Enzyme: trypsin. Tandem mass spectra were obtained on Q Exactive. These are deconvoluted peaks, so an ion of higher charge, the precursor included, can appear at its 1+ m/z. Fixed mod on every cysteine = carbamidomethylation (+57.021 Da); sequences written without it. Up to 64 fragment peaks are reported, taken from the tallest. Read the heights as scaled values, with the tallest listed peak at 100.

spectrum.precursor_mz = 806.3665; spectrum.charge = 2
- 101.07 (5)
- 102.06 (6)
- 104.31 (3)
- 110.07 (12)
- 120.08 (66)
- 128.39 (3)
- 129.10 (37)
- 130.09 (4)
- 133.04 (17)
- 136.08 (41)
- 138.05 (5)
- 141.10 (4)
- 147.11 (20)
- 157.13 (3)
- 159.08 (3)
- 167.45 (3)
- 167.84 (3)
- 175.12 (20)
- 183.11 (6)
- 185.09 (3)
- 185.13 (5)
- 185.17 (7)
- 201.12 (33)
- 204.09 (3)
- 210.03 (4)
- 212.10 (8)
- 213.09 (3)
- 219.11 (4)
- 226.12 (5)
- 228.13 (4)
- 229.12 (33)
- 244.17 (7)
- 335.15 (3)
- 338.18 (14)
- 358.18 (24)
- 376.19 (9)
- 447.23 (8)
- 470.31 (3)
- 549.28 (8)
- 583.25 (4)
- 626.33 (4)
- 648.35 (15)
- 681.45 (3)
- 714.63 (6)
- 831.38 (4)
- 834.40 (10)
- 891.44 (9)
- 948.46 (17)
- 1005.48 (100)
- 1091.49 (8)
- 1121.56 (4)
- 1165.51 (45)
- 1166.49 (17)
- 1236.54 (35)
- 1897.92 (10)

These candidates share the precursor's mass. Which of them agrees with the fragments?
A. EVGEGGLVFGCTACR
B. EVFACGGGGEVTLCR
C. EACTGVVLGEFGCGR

B
Matched b and y ions by option: 3 for A, 14 for B and 1 for C.

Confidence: 99%
Peak labels: [(102.06, "a(1)"), (120.08, "imm. F"), (133.04, "imm. C(cam)"), (175.12, "y(1)"), (201.12, "a(2)"), (219.11, "int(FA)"), (229.12, "b(2)"), (335.15, "y(2)"), (358.18, "b(3)-H2O"), (376.19, "b(3)"), (447.23, "b(4)"), (549.28, "y(4)"), (583.25, "y(11)++"), (648.35, "y(5)"), (834.40, "y(7)"), (891.44, "y(8)"), (948.46, "y(9)"), (1005.48, "y(10)"), (1165.51, "y(11)"), (1236.54, "y(12)")]